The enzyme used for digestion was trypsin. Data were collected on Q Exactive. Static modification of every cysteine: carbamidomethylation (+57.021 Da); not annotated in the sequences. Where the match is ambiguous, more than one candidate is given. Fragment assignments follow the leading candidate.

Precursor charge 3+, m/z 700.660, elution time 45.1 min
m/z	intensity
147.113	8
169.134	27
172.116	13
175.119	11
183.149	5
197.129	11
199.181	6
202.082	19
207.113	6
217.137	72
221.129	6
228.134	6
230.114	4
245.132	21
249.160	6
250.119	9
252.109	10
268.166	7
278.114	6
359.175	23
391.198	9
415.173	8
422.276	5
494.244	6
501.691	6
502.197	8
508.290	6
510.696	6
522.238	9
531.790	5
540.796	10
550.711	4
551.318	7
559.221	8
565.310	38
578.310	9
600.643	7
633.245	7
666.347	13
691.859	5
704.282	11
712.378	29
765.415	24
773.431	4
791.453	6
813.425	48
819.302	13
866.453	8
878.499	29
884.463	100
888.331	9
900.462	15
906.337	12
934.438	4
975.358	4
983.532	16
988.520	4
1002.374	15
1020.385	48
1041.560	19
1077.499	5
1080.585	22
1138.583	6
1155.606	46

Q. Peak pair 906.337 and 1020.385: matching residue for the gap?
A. The spacing of 114.048 matches asparagine (N), whose residue mass is 114.043.

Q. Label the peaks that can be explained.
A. 169.134 (internal-PV-28), 175.119 (y1), 197.129 (internal-PV), 202.082 (internal-SN), 252.109 (b3), 268.166 (internal-PVA), 391.198 (internal-GYVA), 415.173 (b4), 501.691 (b10-18(2+)), 508.290 (y4), 510.696 (b10(2+)), 531.790 (y10-18(2+)), 540.796 (y10(2+)), 550.711 (b11-17(2+)), 559.221 (b11(2+)), 565.310 (y5), 633.245 (b6), 704.282 (b7), 712.378 (y6), 813.425 (y7), 866.453 (y8-18), 884.463 (y8), 888.331 (b9-18), 906.337 (b9), 983.532 (y9), 1002.374 (b10-18), 1020.385 (b10), 1080.585 (y10)

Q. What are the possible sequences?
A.
- GGHYSMADSNPVATFGYVAR 0.99
Apparently also in the isolation window: MINYLVDEFKK/2 at m/z 700.37, with 147.113 (y1), 245.132 (b2), 359.175 (b3), 422.276 (y3), 522.238 (b4), 551.318 (y4), 666.347 (y5), 765.415 (y6), 878.499 (y7), 1041.560 (y8), 1155.606 (y9)